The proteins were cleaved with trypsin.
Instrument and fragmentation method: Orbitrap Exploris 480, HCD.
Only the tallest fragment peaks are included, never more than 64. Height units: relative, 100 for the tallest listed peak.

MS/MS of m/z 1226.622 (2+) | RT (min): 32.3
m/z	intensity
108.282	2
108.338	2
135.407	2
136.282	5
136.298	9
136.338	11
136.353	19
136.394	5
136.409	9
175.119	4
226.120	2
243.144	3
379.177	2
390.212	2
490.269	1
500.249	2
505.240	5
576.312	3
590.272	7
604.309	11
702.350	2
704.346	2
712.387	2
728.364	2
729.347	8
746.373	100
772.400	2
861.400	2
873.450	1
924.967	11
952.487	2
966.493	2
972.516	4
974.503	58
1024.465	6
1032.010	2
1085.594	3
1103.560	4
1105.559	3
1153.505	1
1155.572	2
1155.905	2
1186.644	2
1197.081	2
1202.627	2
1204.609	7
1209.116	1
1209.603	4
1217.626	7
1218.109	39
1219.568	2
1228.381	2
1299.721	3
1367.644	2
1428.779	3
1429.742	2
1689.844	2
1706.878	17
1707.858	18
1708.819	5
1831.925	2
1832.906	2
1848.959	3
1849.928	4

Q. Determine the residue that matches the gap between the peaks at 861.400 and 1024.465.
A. The difference is 163.065, which corresponds to tyrosine (Y), residue mass 163.063.

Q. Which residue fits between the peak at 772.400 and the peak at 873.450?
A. The spacing comes out at 101.050. That corresponds to threonine (T), residue mass 101.048.

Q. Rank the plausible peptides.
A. NKFDVPATVLTIEYDPNRTCR
Certainty: secure, 99%

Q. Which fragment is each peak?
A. 175.12: y1, 226.12: b2-17, 243.14: b2, 379.18: y3, 390.21: b3, 490.27: int(KFDV), 505.24: b4, 576.31: a5, 604.31: b5, 728.36: y6-18, 729.35: y6-17, 746.37: y6, 772.40: b7, 861.40: y7, 873.45: b8, 924.97: y16(2+), 972.52: b9, 974.50: y17(2+), 1024.47: y8, 1032.01: y18(2+), 1085.59: b10, 1105.56: y19(2+), 1153.51: y9, 1186.64: b11, 1217.63: p-18(2+), 1218.11: p-17(2+), 1299.72: b12, 1367.64: y11, 1428.78: b13, 1689.84: b15-17, 1706.88: b15, 1831.93: y16-17

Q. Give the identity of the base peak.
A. The peak at m/z 746.373 comes from y6, that is, the last 6 residues (PNRTCR), charge 1+.